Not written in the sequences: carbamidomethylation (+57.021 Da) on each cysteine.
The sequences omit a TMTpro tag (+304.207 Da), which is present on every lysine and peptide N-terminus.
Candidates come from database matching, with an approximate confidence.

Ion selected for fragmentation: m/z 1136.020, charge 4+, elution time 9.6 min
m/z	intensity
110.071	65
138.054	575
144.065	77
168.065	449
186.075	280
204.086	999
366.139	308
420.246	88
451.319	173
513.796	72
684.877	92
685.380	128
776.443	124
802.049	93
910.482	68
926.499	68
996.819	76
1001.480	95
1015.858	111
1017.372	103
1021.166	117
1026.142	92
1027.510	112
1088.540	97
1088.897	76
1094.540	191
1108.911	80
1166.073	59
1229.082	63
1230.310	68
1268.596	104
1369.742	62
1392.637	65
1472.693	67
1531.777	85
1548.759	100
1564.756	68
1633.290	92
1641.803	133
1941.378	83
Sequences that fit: none found

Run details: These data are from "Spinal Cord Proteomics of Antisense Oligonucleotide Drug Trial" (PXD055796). Sample source (organism): Homo sapiens. Conditions of this sample: run type: fraction series; material: spinal cord tissue; extract: high-pH reversed-phase peptide fraction; fraction: 60. Digestion enzyme: trypsin. Mass spectrometer Orbitrap Astral, fragmentation HCD.